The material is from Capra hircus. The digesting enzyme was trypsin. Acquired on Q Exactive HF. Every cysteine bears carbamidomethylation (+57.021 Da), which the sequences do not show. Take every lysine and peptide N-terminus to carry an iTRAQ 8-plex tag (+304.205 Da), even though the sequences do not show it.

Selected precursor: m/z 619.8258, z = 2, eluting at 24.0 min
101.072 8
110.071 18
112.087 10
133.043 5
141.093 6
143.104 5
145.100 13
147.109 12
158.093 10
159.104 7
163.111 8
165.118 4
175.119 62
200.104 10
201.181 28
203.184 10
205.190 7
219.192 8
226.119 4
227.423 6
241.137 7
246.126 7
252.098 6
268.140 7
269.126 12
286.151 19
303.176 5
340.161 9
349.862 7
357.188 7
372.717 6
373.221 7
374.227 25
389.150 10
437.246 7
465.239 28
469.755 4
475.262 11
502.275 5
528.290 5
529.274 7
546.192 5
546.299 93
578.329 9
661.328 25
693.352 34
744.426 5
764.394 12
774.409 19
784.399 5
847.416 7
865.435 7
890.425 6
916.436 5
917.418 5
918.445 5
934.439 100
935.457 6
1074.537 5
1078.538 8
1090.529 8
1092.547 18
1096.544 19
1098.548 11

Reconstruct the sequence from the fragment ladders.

Precursor m/z 619.8258 at 2+ works out to 1237.637 Da neutral mass.

From the C-terminus, the y series, with water plus one proton (19.018) as its origin:
y1 175.119: +156.101 = R
y2 303.176: +128.057 = Q
y4 475.262: +172.086 = a gap consistent with A + T
y5 546.299: +71.037 = A
y6 661.328: +115.029 = D
y7 774.409: +113.081 = L/I
Remainder from the last y ion to MH+: 464.24 = C(+57.02) with the terminal +304.21

b ladder as read from the N-terminus, with a proton (1.007) as the base:
b1 465.239: +464.232 = C(+57.02) with the terminal +304.21
b2 578.329: +113.090 = L/I
b3 693.352: +115.023 = D
b4 764.394: +71.042 = A
b5 865.435: +101.041 = T
The gap from the last b ion to the whole peptide (MH+, less water) is 355.20, which corresponds to a gap, left open

Given the precursor mass, the b ion at 865.435 and the y ion at 303.176 break bonds that are 71.04 apart: A

Spectrum assigned to CLDATAQR (calc. 1237.639 Da). The mass differences alone cannot distinguish L from I.

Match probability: 99%
Peak annotations: y1 +R at 175.12 | y2 +Q at 303.18 | y4 +TA at 475.26 | y5 +A at 546.30 | y6 +D at 661.33 | y7 +L at 774.41 | b1 +C at 465.24 | b2 +L at 578.33 | b3 +D at 693.35 | b4 +A at 764.39 | b5 +T at 865.44 | y1-NH3 at 158.09 | y2-NH3 at 286.15 | y3-NH3 at 357.19 | y5-H2O at 528.29 | y5-NH3 at 529.27 | b5-H2O at 847.42 | a1 at 437.25 | AQ internal at 200.10 | imm Q at 101.07 | imm R-NH3 at 112.09 | imm C(cam) at 133.04